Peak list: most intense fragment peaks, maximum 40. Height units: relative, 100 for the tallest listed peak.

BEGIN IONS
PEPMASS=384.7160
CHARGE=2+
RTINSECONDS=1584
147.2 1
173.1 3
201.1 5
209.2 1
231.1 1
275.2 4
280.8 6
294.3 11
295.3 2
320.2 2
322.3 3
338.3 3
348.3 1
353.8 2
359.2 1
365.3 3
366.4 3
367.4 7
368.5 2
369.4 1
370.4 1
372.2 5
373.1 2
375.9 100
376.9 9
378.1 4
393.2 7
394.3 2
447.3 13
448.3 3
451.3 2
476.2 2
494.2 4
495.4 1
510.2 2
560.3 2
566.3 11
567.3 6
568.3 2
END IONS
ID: [Gln->pyro-Glu]-QPLATQK (almost certain)
Modifications: cyclisation to pyroglutamate on the N-terminus
Elemental formula: C34H57N9O11
Share of listed intensity explained: 66%
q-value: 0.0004
From protein: Microtubule-associated protein 1B (Map1b, P14873)
Protein positions: 513-519
Explained peaks: y2+ at 275.2; y5++ at 280.8; a3+ at 294.3; b3+ at 322.3; a4+ at 365.3; precursor-H2O++ at 375.9; b4+ at 393.2; b4+ isotope at 394.3; y4+ at 447.3; y4+ isotope at 448.3; b5+ at 494.2; b5+ isotope at 495.4; y5+ at 560.3

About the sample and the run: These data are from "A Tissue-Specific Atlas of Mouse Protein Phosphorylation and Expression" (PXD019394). The sample comes from Mus musculus. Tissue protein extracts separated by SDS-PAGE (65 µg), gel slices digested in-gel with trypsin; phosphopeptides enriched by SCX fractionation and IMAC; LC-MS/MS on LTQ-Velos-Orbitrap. The peptides result from digestion with trypsin. Fragmentation method: CID. Fragment m/z values are accurate only to about 0.5.